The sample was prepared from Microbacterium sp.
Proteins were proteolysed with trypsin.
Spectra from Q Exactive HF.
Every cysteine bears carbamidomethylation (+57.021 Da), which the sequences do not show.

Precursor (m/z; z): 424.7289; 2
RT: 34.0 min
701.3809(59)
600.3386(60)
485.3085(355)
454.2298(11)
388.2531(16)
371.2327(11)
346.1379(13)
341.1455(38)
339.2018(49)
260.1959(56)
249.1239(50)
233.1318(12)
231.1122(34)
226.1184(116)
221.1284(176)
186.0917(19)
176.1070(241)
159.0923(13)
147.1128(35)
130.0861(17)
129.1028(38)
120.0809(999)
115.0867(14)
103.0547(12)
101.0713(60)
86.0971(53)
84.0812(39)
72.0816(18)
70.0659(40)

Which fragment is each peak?
120.0809: immonium F; 485.3085: y4; 221.1284: a2; 226.1184: PQ internal; 101.0713: immonium Q; 600.3386: y5; 701.3809: y6; 260.1959: y2; 86.0971: immonium L/I; 249.1239: b2; 339.2018: PQI internal; 70.0659: immonium P; 84.0812: immonium K-NH3; 129.1028: y1-H2O; 341.1455: DPQ internal; 147.1128: y1; 231.1122: b2-H2O; 130.0861: y1-NH3; 388.2531: y3; 346.1379: b3-H2O; 371.2327: y3-NH3; 454.2298: DPQI internal

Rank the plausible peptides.
FTDPQIK
Reliability: 99%

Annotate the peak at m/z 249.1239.
m/z 249.1239 is due to b2, that is, the first 2 residues (FT), charge 1+.

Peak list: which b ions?
b2.

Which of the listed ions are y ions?
y1, y2, y3, y4, y5 and y6.

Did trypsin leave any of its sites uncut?
No missed sites.